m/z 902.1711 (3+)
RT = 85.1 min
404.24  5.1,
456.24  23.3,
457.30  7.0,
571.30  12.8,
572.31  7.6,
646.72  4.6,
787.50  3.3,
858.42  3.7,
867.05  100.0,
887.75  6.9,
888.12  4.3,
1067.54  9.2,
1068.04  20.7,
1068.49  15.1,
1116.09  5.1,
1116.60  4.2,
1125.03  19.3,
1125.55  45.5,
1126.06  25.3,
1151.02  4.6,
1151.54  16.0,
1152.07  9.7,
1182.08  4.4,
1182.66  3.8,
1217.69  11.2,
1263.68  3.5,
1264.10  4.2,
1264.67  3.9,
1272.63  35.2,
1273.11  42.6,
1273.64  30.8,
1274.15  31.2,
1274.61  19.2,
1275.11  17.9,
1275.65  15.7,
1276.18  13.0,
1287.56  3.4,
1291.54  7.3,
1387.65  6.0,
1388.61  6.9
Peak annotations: 456.24 y4; 571.30 y5 +D; 1387.65 y13; 1151.54 y22++; 404.24 b1 +(tmtpro)-V; 787.50 b5; 858.42 b6 +A; 1068.04 b18++; 1125.55 b19++ +D
Assignment: (tmtpro)-VAAQLATTTRPFTGISVDDLAPR
Estimated probability: 90%
Mods: a TMTpro tag on the N-terminus
Share of listed intensity explained: 22%
Backbone bonds with an ion: 6 of 22
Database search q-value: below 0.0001
From protein: Desferrioxamine E biosynthesis protein DesA, Siderophore biosynthesis L-2,4-diaminobutyrate decarboxylase (KY5_2921, A0A291Q8B0)
Location: 25-47
Precursor neutral mass: 2703.491 Da

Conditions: The sample was sourced from Streptomyces formicae. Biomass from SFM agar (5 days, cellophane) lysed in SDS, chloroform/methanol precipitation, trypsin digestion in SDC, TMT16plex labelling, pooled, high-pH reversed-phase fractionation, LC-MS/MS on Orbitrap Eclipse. Recorded for this sample: material: whole-cell biomass; medium: SFM agar; time: 5 days growth. Digestion: trypsin. Fragmentation by CID; spectra measured on Orbitrap Eclipse. Fragment m/z values are accurate only to about 0.5.